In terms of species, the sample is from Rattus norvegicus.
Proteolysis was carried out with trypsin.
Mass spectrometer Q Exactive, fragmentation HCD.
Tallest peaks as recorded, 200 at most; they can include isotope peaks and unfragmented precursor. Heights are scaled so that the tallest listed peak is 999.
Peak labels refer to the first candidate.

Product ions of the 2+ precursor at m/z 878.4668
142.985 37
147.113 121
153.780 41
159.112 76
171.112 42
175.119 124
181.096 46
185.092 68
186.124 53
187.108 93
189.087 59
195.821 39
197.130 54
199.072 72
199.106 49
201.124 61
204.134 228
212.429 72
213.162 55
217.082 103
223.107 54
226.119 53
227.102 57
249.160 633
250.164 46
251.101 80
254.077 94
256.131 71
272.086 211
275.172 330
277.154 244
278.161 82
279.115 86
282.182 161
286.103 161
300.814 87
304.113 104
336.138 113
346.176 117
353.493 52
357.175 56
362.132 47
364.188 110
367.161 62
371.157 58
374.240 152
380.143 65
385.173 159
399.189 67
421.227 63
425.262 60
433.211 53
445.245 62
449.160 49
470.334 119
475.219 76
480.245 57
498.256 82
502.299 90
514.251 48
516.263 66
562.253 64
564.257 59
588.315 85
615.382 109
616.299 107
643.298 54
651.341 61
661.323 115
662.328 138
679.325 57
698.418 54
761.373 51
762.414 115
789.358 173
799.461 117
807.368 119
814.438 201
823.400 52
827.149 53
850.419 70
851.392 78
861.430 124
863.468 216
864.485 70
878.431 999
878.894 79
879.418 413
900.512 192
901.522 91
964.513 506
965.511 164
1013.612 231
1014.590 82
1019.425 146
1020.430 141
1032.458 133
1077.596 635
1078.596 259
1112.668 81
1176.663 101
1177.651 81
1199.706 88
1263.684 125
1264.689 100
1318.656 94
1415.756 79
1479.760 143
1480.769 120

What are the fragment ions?
147.113: y1 +K, 204.134: y2 +G, 275.172: y3 +A, 374.240: y4 +V, 502.299: y5 +Q, 615.382: y6 +L, 762.414: y7 +M(ox), 863.468: y8 +T, 964.513: y9 +T, 1077.596: y10 +L, 1176.663: y11 +V, 1263.684: y12 +S, 1479.760: y14 +SE, 277.154: b2 +LY, 364.188: b3 +S, 679.325: b6 +ESV, 186.124: y2-H2O, 187.108: y2-NH3, 698.418: y7-CH4SO, 799.461: y8-CH4SO, 900.512: y9-CH4SO, 1112.668: y11-CH4SO, 1199.706: y12-CH4SO, 346.176: b3-H2O, 475.219: b4-H2O, 562.253: b5-H2O, 661.323: b6-H2O, 249.160: a2, 171.112: int(VA), 189.087: int(SE-CO), 199.072: int(SE-H2O), 217.082: int(SE), 223.107: int(YS-CO), 251.101: int(YS), 286.103: int(SES-H2O), 304.113: int(SES), 362.132: int(YSE-H2O), 380.143: int(YSE), 250.164: a2 isotope, 278.161: b2 isotope, 901.522: y9-CH4SO isotope, 965.511: y9 isotope, 1078.596: y10 isotope, 1264.689: y12 isotope, 1480.769: y14 isotope

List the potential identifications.
LYSESVLTTM(ox)LQVAGK (confidence 0.99)

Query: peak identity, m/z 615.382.
Peak at m/z 615.382, assigned y6: the last 6 residues (LQVAGK), charge 1+.

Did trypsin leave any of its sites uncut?
No missed sites.